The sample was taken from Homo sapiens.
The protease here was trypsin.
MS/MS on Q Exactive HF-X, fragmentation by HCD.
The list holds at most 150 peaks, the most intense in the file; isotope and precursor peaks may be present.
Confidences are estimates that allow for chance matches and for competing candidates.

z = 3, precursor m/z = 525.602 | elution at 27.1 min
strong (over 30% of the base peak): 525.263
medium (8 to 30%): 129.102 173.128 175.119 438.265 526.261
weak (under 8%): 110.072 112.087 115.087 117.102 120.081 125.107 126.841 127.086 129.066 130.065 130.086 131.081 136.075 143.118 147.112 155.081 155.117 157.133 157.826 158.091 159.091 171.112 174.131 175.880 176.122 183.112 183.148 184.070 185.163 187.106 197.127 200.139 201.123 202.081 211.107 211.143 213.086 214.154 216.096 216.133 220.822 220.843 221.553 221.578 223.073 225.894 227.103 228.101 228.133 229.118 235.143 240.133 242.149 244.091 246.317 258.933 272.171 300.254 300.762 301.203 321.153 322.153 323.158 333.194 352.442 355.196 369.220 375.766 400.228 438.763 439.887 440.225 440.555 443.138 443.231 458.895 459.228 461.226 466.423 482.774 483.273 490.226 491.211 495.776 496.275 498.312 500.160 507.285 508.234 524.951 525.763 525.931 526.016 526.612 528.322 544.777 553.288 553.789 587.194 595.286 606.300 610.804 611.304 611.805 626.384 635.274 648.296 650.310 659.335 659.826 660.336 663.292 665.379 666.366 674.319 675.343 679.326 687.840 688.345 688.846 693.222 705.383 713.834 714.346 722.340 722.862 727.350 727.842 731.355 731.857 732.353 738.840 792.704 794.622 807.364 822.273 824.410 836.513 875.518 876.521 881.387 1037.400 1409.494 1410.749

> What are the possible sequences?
{"LSGPDDDPLHKQPR": "99%"}

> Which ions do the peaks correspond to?
110.072 is immonium H, 112.087 is immonium R-NH3, 127.086 is GP-CO internal, 155.081 is GP internal, 158.091 is y1-NH3, 173.128 is a2, 174.131 is a2 13C, 175.119 is y1, 176.122 is y1 13C, 183.112 is b2-H2O, 183.148 is PL-CO internal, 201.123 is b2, 211.143 is PL internal, 213.086 is PD internal, 240.133 is b3-H2O, 272.171 is y2, 333.194 is y5++, 355.196 is b4, 400.228 is y3, 438.265 is y7++, 438.763 is y7++ 13C, 439.887 is y11+++, 440.225 is y11+++ 13C, 443.138 is PDDD internal, 458.895 is y12+++, 459.228 is y12+++ 13C, 495.776 is y8++, 496.275 is y8++ 13C, 528.322 is y4, 544.777 is y9-NH3++, 553.288 is y9++, 553.789 is y9++ 13C, 610.804 is y10++, 611.304 is y10++ 13C, 611.805 is y10++ 13C2, 659.335 is y11++, 665.379 is y5, 679.326 is y12-NH3++, 687.840 is y12++, 688.345 is y12++ 13C, 688.846 is y12++ 13C2, 722.340 is y13-H2O++, 731.355 is y13++, 731.857 is y13++ 13C, 732.353 is y13++ 13C2, 875.518 is y7, 876.521 is y7 13C